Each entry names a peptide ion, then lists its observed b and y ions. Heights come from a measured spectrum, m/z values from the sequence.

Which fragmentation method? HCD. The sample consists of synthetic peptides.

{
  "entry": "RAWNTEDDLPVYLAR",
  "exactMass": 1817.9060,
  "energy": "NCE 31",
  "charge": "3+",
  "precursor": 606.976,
  "mz_values": [175.12, 228.15, 246.16, 315.16, 359.24, 359.72, 414.22, 416.26, 494.71, 522.30, 528.27, 551.25, 621.37, 629.32, 718.42, 758.36, 831.51, 873.38, 946.54, 988.41, 1061.56, 1101.50],
  "intensity_values": [5, 3, 3, 1, 5, 42, 5, 1, 1, 31, 9, 1, 17, 9, 100, 5, 4, 6, 3, 83, 8, 23],
  "annotation": ["y1", "b2", "y2", "b5 2+", "y3", "y6 2+", "b3", "y7 2+", "b8 2+", "y4", "b4", "b9 2+", "y5", "b5", "y6", "b6", "y7", "b7", "y8", "b8", "y9", "b9"]
}

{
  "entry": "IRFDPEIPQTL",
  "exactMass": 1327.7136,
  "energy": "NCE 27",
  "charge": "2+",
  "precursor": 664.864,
  "mz_values": [132.10, 233.15, 270.19, 361.21, 379.70, 417.26, 436.24, 458.26, 484.76, 532.29, 548.79, 571.34, 599.32, 629.34, 758.38, 797.44, 871.47, 968.52, 1096.58, 1197.63, 1215.64],
  "intensity_values": [1, 13, 1, 1, 1, 1, 2, 53, 1, 14, 1, 2, 4, 1, 23, 1, 100, 1, 13, 1, 1],
  "annotation": ["y1", "y2", "b2", "y3", "b6 2+", "b3", "b7 2+", "y4", "b8 2+", "b4", "b9 2+", "y5", "b10 2+", "b5", "b6", "y7", "b7", "b8", "b9", "b10", "y10"]
}

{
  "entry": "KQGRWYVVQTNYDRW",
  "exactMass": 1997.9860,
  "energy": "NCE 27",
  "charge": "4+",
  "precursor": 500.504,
  "mz_values": [205.10, 320.15, 361.20, 382.55, 410.22, 416.23, 427.69, 459.75, 476.23, 508.60, 509.29, 573.31, 598.97, 623.84, 639.29, 656.36, 680.86, 753.33, 854.38, 918.49, 1017.56],
  "intensity_values": [32, 7, 18, 3, 17, 2, 2, 73, 45, 1, 100, 42, 3, 11, 65, 5, 10, 17, 9, 4, 3],
  "annotation": ["y1", "y4 2+", "y2", "b9 3+", "b6 2+", "b10 3+", "y6 2+", "b7 2+", "y3", "b12 3+", "b8 2+", "b9 2+", "b14 3+", "b10 2+", "y4", "b5", "b11 2+", "y5", "y6", "b7", "b8"]
}

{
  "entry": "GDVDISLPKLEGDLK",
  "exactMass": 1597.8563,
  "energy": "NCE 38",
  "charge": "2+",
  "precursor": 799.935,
  "mz_values": [147.11, 173.06, 260.20, 272.12, 375.22, 387.15, 432.25, 450.26, 500.24, 506.81, 550.32, 561.29, 587.27, 606.86, 664.38, 674.37, 771.42, 802.47, 899.52, 1012.60, 1099.64, 1167.63, 1212.72, 1327.75, 1339.67],
  "intensity_values": [31, 21, 49, 30, 3, 58, 23, 12, 7, 1, 1, 26, 7, 1, 1, 33, 7, 11, 100, 15, 29, 1, 5, 4, 1],
  "annotation": ["y1", "b2", "y2", "b3", "y3", "b4", "y4", "y8 2+", "b5", "y9 2+", "y10 2+", "y5", "b6", "y11 2+", "y12 2+", "y6", "y14 2+", "y7", "y8", "y9", "y10", "b11", "y11", "y12", "b13"]
}

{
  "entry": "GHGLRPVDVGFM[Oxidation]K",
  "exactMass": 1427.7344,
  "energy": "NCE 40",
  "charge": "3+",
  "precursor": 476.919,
  "mz_values": [147.11, 195.09, 252.11, 261.15, 294.15, 359.21, 365.19, 416.72, 441.22, 466.26, 494.77, 498.24, 521.29, 568.30, 597.31, 617.83, 618.35, 712.33, 717.42, 832.44, 931.51, 988.53],
  "intensity_values": [53, 100, 11, 5, 15, 4, 3, 25, 4, 29, 19, 6, 6, 2, 4, 5, 4, 3, 2, 19, 7, 21],
  "annotation": ["y1", "b2", "b3", "b5 2+", "y2", "b7 2+", "b4", "b8 2+", "y3", "b9 2+", "b10 2+", "y4", "b5", "b11 2+", "y5", "y11 2+", "b6", "y6", "b7", "b8", "b9", "b10"]
}

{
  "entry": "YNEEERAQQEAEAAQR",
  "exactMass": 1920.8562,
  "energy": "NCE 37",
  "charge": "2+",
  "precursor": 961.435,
  "mz_values": [175.12, 278.11, 303.18, 374.21, 407.16, 445.25, 536.20, 574.29, 574.75, 629.32, 639.27, 645.33, 674.79, 693.84, 758.36, 774.37, 821.34, 822.88, 879.90, 892.38, 902.43, 1020.44, 1030.49, 1101.53, 1148.50, 1277.54, 1348.58, 1477.62, 1548.66, 1619.69, 1747.75],
  "intensity_values": [100, 46, 19, 26, 24, 89, 12, 23, 10, 61, 13, 74, 8, 84, 42, 32, 24, 8, 13, 11, 42, 25, 43, 67, 17, 34, 10, 73, 11, 11, 21],
  "annotation": ["y1", "b2", "y2", "y3", "b3", "y4", "b4", "y5", "b9 2+", "y11 2+", "b10 2+", "y6", "b11 2+", "y12 2+", "y13 2+", "y7", "b6", "y14 2+", "y15 2+", "b7", "y8", "b8", "y9", "y10", "b9", "b10", "b11", "b12", "b13", "b14", "b15"]
}

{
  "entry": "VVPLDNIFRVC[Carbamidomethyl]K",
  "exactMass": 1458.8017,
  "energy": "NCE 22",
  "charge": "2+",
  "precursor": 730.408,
  "mz_values": [147.11, 199.14, 296.20, 307.14, 406.21, 524.31, 562.31, 631.34, 657.36, 680.87, 709.38, 751.43, 822.47, 936.51, 1051.54, 1054.60, 1153.67, 1164.62, 1261.67],
  "intensity_values": [1, 4, 1, 2, 1, 1, 1, 100, 1, 2, 3, 1, 1, 3, 1, 1, 1, 1, 6],
  "annotation": ["y1", "b2", "b3", "y2", "y3", "b5", "y4", "y10 2+", "b11 2+", "y11 2+", "y5", "b7", "y6", "y7", "y8", "b9", "b10", "y9", "y10"]
}

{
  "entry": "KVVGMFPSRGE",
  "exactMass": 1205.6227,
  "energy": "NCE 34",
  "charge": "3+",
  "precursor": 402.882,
  "mz_values": [148.06, 181.10, 205.08, 228.17, 273.14, 327.24, 346.67, 361.18, 384.26, 448.22, 515.30, 545.27, 662.37, 692.34, 880.40],
  "intensity_values": [11, 1, 1, 1, 37, 2, 1, 3, 14, 32, 31, 100, 2, 4, 1],
  "annotation": ["y1", "y3 2+", "y2", "b2", "y5 2+", "b3", "y6 2+", "y3", "b4", "y4", "b5", "y5", "b6", "y6", "y8"]
}

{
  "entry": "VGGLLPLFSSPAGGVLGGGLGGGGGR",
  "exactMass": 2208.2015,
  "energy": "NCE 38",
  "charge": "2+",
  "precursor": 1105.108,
  "mz_values": [157.10, 175.12, 214.12, 232.14, 327.20, 346.18, 403.20, 440.29, 460.23, 537.34, 573.31, 630.33, 687.35, 744.37, 857.46, 956.53, 1013.55, 1070.57, 1141.61, 1238.66, 1325.69, 1412.72, 1559.79, 1672.88, 1769.93],
  "intensity_values": [9, 15, 65, 3, 34, 6, 6, 5, 17, 5, 4, 6, 12, 31, 25, 7, 14, 25, 12, 100, 34, 56, 27, 10, 46],
  "annotation": ["b2", "y1", "b3", "y2", "b4", "y4", "y5", "b5", "y6", "b6", "y7", "y8", "y9", "y10", "y11", "y12", "y13", "y14", "y15", "y16", "y17", "y18", "y19", "y20", "y21"]
}

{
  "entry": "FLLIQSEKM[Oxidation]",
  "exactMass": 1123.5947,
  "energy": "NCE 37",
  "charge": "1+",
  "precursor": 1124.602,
  "mz_values": [166.05, 261.16, 294.15, 374.24, 423.19, 487.33, 510.22, 615.39, 638.28, 702.42, 751.37, 831.46],
  "intensity_values": [4, 100, 14, 44, 4, 5, 5, 1, 1, 1, 1, 1],
  "annotation": ["y1", "b2", "y2", "b3", "y3", "b4", "y4", "b5", "y5", "b6", "y6", "b7"]
}